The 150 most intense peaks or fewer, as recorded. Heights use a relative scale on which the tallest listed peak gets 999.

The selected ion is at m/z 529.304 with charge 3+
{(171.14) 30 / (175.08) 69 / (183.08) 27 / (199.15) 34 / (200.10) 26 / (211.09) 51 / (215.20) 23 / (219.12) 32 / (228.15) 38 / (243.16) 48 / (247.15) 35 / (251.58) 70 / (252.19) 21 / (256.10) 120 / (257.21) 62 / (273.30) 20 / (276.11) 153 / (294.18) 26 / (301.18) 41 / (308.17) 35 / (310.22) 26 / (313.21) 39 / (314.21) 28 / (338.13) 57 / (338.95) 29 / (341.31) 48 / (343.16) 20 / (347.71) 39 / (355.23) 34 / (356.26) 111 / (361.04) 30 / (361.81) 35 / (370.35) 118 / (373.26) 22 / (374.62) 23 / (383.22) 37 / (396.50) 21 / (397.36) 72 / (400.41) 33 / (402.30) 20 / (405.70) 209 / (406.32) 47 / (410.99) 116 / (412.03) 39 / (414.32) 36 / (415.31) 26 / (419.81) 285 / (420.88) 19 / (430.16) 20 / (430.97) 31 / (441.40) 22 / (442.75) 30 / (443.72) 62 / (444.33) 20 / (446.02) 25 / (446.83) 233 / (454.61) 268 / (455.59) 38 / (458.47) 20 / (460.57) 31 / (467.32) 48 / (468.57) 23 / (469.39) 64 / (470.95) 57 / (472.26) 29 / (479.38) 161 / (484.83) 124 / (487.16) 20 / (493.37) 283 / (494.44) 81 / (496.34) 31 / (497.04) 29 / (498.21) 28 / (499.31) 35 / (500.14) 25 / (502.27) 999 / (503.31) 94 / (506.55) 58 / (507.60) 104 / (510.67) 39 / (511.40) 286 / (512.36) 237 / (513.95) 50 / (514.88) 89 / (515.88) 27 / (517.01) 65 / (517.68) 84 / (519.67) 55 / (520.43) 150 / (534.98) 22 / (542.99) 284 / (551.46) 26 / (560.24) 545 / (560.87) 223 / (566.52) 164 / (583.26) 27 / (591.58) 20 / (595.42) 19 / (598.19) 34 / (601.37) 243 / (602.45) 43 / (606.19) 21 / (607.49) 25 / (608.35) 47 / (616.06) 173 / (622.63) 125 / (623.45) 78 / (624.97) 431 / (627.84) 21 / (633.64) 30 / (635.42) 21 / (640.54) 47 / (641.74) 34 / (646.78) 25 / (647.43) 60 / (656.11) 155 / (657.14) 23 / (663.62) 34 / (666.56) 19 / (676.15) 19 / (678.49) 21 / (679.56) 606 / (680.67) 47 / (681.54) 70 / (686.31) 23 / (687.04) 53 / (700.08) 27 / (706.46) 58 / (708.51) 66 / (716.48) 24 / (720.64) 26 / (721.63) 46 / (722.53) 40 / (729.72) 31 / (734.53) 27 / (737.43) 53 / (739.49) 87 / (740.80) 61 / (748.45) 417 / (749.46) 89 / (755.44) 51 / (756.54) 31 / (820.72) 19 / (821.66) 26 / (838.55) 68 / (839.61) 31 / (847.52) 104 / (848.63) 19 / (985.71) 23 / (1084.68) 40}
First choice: (+26.02)-KLDKEVVFVPETR (85%)
Modifications: an acetaldehyde adduct on the N-terminus | Bonds covered: 8 of 12 | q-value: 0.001 | Protein: Phosphoglycerate kinase (pgk, A6QF82)
Peak identities:
175.08: y1 +R
276.11: y2 +T
502.27: y4 +PE
601.37: y5 +V
748.45: y6 +F
847.52: y7 +V
383.22: b3 +(+26.02)-KLD
511.40: b4 +K
256.10: b4^2+
739.49: b6 +EV
370.35: b6^2+
838.55: b7 +V
419.81: b7^2+
1084.68: b9 +FV
542.99: b9^2+
656.11: b11^2+ +PE
410.99: b7-H2O^2+
355.23: a3
493.37: b8^2+ or b4-H2O
503.31: y4 13C
749.46: y6 13C
839.61: b7 13C
848.63: y7 13C

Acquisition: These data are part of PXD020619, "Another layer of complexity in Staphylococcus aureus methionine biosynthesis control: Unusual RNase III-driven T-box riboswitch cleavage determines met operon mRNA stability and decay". The specimen is from Staphylococcus aureus subsp. aureus str. Newman. Peptides were generated by digestion with trypsin. Fragmentation was carried out by CID. Fragments were measured at unit resolution, so match them within 0.5 m/z.